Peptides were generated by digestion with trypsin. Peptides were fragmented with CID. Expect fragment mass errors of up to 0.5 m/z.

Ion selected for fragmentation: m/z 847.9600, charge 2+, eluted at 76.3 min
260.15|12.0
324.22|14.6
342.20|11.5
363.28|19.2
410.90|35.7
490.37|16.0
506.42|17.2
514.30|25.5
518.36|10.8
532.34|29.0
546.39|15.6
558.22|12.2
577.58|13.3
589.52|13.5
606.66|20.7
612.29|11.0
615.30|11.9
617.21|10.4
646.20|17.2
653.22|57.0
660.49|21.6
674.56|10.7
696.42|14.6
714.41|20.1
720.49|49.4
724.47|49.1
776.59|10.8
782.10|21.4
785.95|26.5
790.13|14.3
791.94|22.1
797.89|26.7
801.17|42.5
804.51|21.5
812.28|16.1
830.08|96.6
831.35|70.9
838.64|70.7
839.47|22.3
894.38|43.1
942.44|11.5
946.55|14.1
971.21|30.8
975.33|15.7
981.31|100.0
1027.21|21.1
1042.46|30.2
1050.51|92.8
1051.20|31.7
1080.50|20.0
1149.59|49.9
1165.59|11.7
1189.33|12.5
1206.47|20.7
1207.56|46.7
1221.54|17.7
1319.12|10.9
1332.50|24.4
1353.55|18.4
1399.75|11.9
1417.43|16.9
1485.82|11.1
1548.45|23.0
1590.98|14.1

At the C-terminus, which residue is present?
Residue: lysine (K).

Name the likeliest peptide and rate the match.
ALLDTTVSGIAFDMLK
Assignment confidence: high

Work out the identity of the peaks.
260.15 (y2), 514.30 (b5), 615.30 (b6), 653.22 (y5), 696.42 (b7-H2O), 714.41 (b7), 724.47 (y6), 801.17 (b8), 812.28 (y15 2+), 838.64 (p-H2O 2+), 894.38 (y8), 971.21 (b10), 981.31 (y9), 1042.46 (b11), 1080.50 (y10)